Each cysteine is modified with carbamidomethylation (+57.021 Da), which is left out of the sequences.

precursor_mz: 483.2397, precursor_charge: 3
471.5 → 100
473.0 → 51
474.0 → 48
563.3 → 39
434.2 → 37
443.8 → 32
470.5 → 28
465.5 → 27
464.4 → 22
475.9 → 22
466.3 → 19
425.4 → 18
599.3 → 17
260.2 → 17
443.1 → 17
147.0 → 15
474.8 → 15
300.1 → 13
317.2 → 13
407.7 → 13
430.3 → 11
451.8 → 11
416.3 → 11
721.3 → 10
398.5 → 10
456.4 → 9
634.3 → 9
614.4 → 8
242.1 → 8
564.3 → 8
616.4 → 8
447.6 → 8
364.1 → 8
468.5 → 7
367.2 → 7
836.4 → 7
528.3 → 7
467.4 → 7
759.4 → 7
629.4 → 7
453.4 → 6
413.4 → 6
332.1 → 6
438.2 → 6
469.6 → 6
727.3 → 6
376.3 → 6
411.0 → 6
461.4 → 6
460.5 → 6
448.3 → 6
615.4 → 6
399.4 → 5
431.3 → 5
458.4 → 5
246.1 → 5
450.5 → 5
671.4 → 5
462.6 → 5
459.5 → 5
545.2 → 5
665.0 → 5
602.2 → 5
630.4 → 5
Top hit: QASQLAQSASETAR (firm)
Monoisotopic mass: 1446.7063 Da; Precursor error: -6.2 ppm; Share of listed intensity explained: 26%; Bonds covered: 6 of 13; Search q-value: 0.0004; Neutral mass: 1446.697 Da; Residues whose order the peaks leave open: Q1-L5, S10-T12, A13-R14
Fragment assignments:
246.1 y2+
364.1 b7++
407.7 b8++
416.3 y8-H2O++
425.4 y8++
434.2 b9-H2O++
443.1 b9++
451.8 y9-H2O++
528.3 b5+
545.2 y5-H2O+
563.3 y5+
564.3 y5+ isotope
599.3 b6+
634.3 y6+
721.3 y7+
727.3 b7+

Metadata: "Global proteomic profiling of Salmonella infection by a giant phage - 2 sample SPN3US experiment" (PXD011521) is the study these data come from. Enzymatic digestion was performed using trypsin. The experiment used LTQ Orbitrap Velos as its mass spectrometer. Expect fragment mass errors of up to 0.5 m/z.